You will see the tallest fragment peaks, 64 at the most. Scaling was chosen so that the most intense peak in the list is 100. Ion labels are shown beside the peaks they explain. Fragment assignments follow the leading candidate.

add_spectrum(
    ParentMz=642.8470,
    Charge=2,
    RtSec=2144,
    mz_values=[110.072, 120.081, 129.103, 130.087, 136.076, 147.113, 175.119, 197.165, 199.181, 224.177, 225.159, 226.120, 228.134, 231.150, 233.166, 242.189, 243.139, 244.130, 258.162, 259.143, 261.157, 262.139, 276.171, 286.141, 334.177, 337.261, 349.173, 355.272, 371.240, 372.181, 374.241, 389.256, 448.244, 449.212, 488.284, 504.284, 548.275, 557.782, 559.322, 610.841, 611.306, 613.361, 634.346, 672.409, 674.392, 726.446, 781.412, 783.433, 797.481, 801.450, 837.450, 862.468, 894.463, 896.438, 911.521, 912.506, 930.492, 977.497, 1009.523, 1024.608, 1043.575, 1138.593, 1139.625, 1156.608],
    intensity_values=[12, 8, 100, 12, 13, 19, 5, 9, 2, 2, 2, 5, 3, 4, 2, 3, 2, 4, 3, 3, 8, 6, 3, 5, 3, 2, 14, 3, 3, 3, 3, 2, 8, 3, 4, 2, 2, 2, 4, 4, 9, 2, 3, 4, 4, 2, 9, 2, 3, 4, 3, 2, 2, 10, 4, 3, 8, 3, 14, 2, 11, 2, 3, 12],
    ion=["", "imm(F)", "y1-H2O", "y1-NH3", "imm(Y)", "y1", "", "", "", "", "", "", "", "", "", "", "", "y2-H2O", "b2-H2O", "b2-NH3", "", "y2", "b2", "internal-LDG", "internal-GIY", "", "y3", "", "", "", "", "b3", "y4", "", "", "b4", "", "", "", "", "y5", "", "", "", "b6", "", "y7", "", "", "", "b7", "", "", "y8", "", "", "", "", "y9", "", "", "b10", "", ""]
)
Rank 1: KFLDGIYVSDK (near certain, 99%)
Chemical formula: C60H93N13O18
Precursor error: +2.6 ppm
Bond coverage: 8 of 10
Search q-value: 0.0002
Precursor neutral mass: 1283.679 Da
Order taken from the database: K1-F2, G5-I6
Another precursor seems to contribute: KLIEELANLNK, charge 2, m/z 642.88; its peaks: b2 at 242.189, y2 at 261.157, b3 at 355.272, y3 at 374.241, y4 at 488.284, y5 at 559.322, b5 at 613.361, y6 at 672.409, b6 at 726.446, b7 at 797.481, y7 at 801.450, b8 at 911.521, y8 at 930.492, b9 at 1024.608, y9 at 1043.575

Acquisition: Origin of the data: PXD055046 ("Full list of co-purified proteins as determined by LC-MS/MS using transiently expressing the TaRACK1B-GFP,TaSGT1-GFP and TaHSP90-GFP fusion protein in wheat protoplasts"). Species sampled: Triticum aestivum. Conditions of this sample: material: protoplasts; genotype: transient expression of TaSGT1-GFP; treatment: bait TaSGT1-GFP; time: 16 h after transfection; extract: immunoprecipitation eluate. The peptides come from proteins digested with trypsin. Which fragmentation method? HCD.